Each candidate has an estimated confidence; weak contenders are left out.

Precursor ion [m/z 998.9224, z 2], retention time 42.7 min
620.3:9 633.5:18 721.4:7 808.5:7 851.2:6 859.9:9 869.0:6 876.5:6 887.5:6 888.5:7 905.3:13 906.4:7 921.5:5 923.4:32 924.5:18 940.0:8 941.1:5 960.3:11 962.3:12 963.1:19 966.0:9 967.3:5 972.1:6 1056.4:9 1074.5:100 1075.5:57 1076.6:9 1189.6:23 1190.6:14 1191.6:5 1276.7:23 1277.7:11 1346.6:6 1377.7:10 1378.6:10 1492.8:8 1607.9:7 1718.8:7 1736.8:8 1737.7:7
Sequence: FLEDDTSDPTY[Phospho]TSALGGK
Estimated confidence: firm
Chemical formula: C83H126N19O36P
Calculated mass: 1995.8350 Da
Mass error: -2.4 ppm
Matched intensity: 69%
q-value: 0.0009
Protein: Ephrin type-B receptor 2 (EPHB2, P29323)
Protein positions: 770-787
Taxon: Homo sapiens
Neutral mass: 1995.830 Da
Peaks accounted for: 620.3 = b5, 633.5 = y7, 721.4 = b6, 808.5 = b7, 869.0 = y16 2+, 876.5 = y8, 923.4 = b8, 924.5 = b8 iso1, 1074.5 = y10, 1075.5 = y10 iso1, 1189.6 = y11, 1190.6 = y11 iso1, 1276.7 = y12, 1277.7 = y12 iso1, 1346.6 = b11-H2O, 1377.7 = y13, 1378.6 = y13 iso1, 1492.8 = y14, 1607.9 = y15

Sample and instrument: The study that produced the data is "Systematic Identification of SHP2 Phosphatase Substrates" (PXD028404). The sample comes from Homo sapiens. The study identifies direct substrates of the tyrosine phosphatase SHP2 (PTPN11) by combining three phosphoproteomic experiments in SHP2-knockout HEK293 cells re-expressing wild-type or substrate-trapping (C459S/D425A) SHP2 after EGF stimulation. The experiments are pull-down of the trapping mutant complex, global phosphotyrosine profiling, and an in vitro dephosphorylation assay of vanadate-released trapped substrates. DOK1 pull-downs were used for validation. Sample details: strain: HEK293 SHP2 knockout; material: cells; genotype: SHP2 C459S/D425A substrate-trapping mutant; treatment: EGF; extract: global, PT66 phosphotyrosine antibody and PolyMAC enrichment. Proteolysis was carried out with trypsin. Setup: LTQ Orbitrap Velos, CID. MS2 resolution: low (0.5 m/z tolerance).